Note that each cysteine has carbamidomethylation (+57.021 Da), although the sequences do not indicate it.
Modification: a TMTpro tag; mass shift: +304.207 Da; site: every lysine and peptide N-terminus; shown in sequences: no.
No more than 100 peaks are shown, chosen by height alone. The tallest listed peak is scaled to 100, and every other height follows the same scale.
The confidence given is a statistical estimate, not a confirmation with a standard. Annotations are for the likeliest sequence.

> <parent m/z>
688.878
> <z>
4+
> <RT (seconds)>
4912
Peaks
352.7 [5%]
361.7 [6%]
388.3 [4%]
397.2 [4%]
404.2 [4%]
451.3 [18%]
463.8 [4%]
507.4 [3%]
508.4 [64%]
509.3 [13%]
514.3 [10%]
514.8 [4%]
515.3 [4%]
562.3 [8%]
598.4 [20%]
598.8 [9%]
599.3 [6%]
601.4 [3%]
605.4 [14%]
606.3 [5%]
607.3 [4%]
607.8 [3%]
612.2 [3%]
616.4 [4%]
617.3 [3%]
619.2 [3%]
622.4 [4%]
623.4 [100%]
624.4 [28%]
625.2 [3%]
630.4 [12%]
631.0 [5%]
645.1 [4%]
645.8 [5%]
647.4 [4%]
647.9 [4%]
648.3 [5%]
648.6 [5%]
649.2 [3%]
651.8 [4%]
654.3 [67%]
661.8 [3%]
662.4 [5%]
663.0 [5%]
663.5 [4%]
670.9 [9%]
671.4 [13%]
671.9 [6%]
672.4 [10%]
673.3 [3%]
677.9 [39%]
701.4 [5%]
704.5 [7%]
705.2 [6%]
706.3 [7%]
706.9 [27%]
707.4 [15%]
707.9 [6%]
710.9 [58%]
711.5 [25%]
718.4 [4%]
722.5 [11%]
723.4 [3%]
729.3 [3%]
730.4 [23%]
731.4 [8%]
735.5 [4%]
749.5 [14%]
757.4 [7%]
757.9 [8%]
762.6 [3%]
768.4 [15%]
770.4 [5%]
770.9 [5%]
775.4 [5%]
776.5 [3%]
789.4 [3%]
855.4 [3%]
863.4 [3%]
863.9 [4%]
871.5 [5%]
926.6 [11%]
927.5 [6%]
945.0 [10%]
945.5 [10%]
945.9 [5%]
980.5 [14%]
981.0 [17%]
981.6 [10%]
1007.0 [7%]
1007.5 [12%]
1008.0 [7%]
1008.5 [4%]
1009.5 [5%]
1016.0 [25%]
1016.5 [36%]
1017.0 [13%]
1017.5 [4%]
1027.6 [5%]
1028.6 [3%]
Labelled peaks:
* 623.4 = y3
* 508.4 = y2
* 1016.5 = b17^2
* 624.4 = y3 13C
* 730.4 = b5
* 451.3 = y1
* 605.4 = y3-H2O
* 980.5 = b16^2
* 509.3 = y2 13C
* 926.6 = b7
* 722.5 = y4
* 945.5 = b15^2
* 670.9 = y10^2
* 562.3 = b3
* 757.9 = b12^2
* 731.4 = b5 13C
* 704.5 = y4-H2O
* 927.5 = b7 13C
* 1027.6 = b8
* 606.3 = y3-H2O 13C
* 404.2 = b1
* 723.4 = y4 13C
* 1028.6 = b8 13C
Top hit: VGTPAPVTWQATNNFAAVDGK
ID confidence: 99%
Chemical formula: C112[13C]14H196N28[15N]4O36
Calculated mass: 2751.4841 Da
Bonds covered: 13 of 20
Organism: Streptomyces formicae
Residues whose order the peaks leave open: G2-T3, P4-A5, P6-V7, W9-A11, N13-F15

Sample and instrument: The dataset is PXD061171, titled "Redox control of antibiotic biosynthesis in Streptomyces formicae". The sample was prepared from Streptomyces formicae. Experimental condition: material: whole-cell biomass; medium: SFM agar; time: 5 days growth. Proteins were digested with trypsin. Precursors were fragmented using CID; instrument: Orbitrap Eclipse. MS2 resolution: low (0.5 m/z tolerance).